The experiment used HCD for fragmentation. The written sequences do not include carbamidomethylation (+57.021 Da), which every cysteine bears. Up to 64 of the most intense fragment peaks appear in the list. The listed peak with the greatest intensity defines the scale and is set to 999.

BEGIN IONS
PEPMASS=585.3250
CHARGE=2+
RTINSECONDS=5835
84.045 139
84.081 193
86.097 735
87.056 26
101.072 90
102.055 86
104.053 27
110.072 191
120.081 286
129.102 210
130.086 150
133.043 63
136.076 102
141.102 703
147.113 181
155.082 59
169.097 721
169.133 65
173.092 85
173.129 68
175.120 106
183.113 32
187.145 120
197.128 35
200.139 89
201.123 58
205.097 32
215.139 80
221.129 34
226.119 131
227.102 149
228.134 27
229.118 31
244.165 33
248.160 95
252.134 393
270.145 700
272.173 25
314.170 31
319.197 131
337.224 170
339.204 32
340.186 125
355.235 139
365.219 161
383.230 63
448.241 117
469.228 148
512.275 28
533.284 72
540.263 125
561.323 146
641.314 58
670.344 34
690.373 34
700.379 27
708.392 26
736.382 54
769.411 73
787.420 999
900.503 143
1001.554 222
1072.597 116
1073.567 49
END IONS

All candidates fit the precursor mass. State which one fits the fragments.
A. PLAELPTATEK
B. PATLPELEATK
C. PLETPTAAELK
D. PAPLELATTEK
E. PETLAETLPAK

Candidate B, PATLPELEATK. b and y ions matched: 3 for A, 13 for B, 3 for C, 4 for D and 5 for E.

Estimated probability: 0.99
Fragment annotation: [(787.420, "y7"), (86.097, "imm L/I"), (169.097, "b2"), (141.102, "a2"), (270.145, "b3"), (252.134, "b3-H2O"), (1001.554, "y9"), (129.102, "y1-H2O"), (84.081, "imm K-NH3"), (147.113, "y1"), (365.219, "b4-H2O"), (130.086, "y1-NH3"), (227.102, "int PE"), (469.228, "int PELE"), (561.323, "y5"), (900.503, "y8"), (84.045, "imm E-H2O"), (355.235, "a4"), (319.197, "y3"), (540.263, "int PELEA"), (340.186, "int LPE"), (187.145, "int TL-CO"), (448.241, "y4"), (1072.597, "y10"), (248.160, "y2"), (102.055, "imm E"), (173.092, "int AT"), (215.139, "int TL"), (769.411, "y7-H2O"), (383.230, "b4"), (155.082, "int AT-H2O"), (641.314, "int PELEAT"), (197.128, "int TL-H2O"), (690.373, "y6"), (314.170, "int LEA")]